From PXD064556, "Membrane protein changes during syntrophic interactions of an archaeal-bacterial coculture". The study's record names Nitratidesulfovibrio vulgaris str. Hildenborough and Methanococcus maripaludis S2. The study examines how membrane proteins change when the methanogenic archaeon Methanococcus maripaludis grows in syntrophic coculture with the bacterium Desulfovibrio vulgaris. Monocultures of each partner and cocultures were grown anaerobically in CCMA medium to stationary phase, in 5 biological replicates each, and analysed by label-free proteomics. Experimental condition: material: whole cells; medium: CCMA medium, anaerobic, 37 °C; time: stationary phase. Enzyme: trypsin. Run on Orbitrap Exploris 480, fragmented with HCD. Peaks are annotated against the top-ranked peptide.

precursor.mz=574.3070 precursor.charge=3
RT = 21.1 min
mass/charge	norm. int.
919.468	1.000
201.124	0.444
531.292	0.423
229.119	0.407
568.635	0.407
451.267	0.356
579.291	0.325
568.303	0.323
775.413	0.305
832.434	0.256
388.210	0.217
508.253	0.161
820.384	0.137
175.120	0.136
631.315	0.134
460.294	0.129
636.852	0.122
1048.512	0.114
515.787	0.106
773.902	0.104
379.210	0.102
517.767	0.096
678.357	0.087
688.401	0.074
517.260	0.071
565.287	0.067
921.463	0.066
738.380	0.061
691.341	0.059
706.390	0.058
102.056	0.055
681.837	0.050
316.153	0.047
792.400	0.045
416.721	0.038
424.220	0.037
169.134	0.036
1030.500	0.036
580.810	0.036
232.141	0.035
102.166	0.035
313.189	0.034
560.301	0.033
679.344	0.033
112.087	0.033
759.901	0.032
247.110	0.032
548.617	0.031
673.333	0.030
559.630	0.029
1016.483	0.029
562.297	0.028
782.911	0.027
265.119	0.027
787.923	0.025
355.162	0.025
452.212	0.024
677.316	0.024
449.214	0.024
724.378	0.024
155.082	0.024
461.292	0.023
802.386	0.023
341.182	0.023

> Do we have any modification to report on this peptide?
Negative.

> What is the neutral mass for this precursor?
(m/z − 1.00728) × 3 = 1719.899 Da.

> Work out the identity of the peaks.
175.120 -> y1 +R, 460.294 -> y4 +TLA, 688.401 -> y6 +ID, 451.267 -> y8^2+ +GR, 515.787 -> y9^2+ +E, 636.852 -> y11^2+ +LE, 531.292 -> y13^3+ +YR, 449.214 -> b3 +EYR, 562.297 -> b4 +L, 691.341 -> b5 +E, 820.384 -> b6 +E, 517.260 -> b8^2+ +GR, 631.315 -> b10^2+ +ID, 681.837 -> b11^2+ +T, 738.380 -> b12^2+ +L, 773.902 -> b13^2+ +A, 706.390 -> y12-NH3^2+, 787.923 -> y13-NH3^2+, 673.333 -> b5-H2O, 802.386 -> b6-H2O, 1016.483 -> b8-NH3, 508.253 -> b8-H2O^2+, 565.287 -> b9-NH3^2+, 102.056 -> a1, 265.119 -> a2, 568.303 -> parent-H2O^3+, 568.635 -> parent-NH3^3+, 112.087 -> immonium R-NH3

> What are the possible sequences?
EYRLEEGRIDTLAR, very high, 99%
Looks chimeric with: VESGPVAEFGR, 2+, precursor 574.30. Ions: 229.119 -> b2, 232.141 -> y2, 316.153 -> b3, 379.210 -> y3, 579.291 -> y5, 678.357 -> y6, 775.413 -> y7, 832.434 -> y8, 919.468 -> y9, 1048.512 -> y10